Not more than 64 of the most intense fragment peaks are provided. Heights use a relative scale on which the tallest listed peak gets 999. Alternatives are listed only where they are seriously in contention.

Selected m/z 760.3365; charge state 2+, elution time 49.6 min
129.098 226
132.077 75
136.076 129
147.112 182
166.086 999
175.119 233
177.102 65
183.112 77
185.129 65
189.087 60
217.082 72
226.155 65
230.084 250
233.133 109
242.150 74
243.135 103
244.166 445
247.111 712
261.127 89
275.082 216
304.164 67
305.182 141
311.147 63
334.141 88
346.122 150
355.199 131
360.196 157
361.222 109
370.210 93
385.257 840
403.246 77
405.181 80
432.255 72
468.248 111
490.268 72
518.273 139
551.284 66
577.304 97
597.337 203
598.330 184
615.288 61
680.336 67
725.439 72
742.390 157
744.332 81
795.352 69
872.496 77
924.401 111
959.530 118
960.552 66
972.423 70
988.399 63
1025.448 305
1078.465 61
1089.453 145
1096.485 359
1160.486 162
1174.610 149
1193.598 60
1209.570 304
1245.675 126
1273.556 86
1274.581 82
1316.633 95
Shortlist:
- VM[Oxidation]IATEDEM[Oxidation]YSAK 0.99
Mods: oxidation on M2 and oxidation on M9
Chemical formula: C63H102N14O25S2
Mass error: +0.2 ppm
From protein: NADH dehydrogenase [ubiquinone] 1 beta subcomplex subunit 7 (g.7585, A0A1B6G6W9)
Precursor neutral mass: 1518.658 Da
Order taken from the database: V1-M2, E6-D7, S11-A12
Fragment assignments: 247.111 -> b2 | 1096.485 -> y10-CH4SO | 1025.448 -> y9-CH4SO | 1209.570 -> y11-CH4SO | 147.112 -> y1 | 1160.486 -> y10 | 360.196 -> b3 | 1089.453 -> y9 | 305.182 -> y3 | 136.076 -> imm Y | 924.401 -> y8-CH4SO | 468.248 -> y4 | 1273.556 -> y11 | 744.332 -> y6 | 183.112 -> b2-CH4SO | 795.352 -> y7-CH4SO | 551.284 -> y5-CH4SO | 988.399 -> y8 | 615.288 -> y5
Probably co-isolated: NC[Carbamidomethyl]ANTSFKPDPLR/2 at m/z 760.37, with 175.119 -> y1 | 275.082 -> b2 | 346.122 -> b3 | 385.257 -> y3 | 597.337 -> y5 | 725.439 -> y6

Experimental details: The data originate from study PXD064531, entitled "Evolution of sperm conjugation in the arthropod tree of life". Recorded for this sample: organism: Cuerna striata; material: spermatostyles (pooled from several males); extract: SDS-PAGE gel slice, in-gel tryptic digest; fraction: gel slice 4. Enzyme used for proteolysis: trypsin. Mass spectrometer used: Orbitrap Fusion Lumos.